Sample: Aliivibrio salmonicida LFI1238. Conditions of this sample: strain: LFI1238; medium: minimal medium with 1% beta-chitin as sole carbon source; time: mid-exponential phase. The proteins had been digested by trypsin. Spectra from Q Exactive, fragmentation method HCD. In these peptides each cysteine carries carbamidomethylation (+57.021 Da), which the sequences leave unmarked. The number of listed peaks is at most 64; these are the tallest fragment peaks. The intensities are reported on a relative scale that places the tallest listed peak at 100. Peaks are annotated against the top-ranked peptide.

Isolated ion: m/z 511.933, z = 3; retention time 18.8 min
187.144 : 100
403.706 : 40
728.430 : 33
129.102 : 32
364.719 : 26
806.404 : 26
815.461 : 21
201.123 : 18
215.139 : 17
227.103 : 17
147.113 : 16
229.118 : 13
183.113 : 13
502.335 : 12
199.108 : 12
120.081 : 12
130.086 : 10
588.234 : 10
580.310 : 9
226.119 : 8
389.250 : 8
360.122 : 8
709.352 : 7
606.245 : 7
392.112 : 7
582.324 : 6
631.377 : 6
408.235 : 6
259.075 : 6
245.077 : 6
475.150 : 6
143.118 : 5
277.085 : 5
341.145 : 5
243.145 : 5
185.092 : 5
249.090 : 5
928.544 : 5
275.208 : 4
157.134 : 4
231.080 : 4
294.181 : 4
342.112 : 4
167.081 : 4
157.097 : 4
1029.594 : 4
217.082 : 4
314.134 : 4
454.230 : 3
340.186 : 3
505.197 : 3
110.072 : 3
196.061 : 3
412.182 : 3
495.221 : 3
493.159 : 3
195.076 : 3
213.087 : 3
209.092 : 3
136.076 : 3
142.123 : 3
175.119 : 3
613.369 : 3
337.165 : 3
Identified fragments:
y1	147.113
y2	275.208
y3	389.250
y4	502.335
y5	631.377
y6	728.430
y6^2	364.719
y7	815.461
y7^2	408.235
y8	928.544
y9	1029.594
b2	229.118
b4	505.197
b5	606.245
y1-H2O	129.102
y1-NH3	130.086
y5-H2O	613.369
y10-NH3^2	580.310
b5-H2O	588.234
a2	201.123
int(SPE)	314.134
int(PEL)	340.186
int(DEM[Oxidation])	392.112
int(PELN)	454.230
int(DEM[Oxidation]T)	493.159
int(PELNK)	582.324
Proposed peptide: LDEM[Oxidation]TLSPELNKK
Confidence in the match: 99%
Modifications: oxidation on M4
Elemental formula: C65H112N16O24S
Protein match: Z-ring associated protein G (VSAL_I2666, B6ELY7)
Species: Aliivibrio salmonicida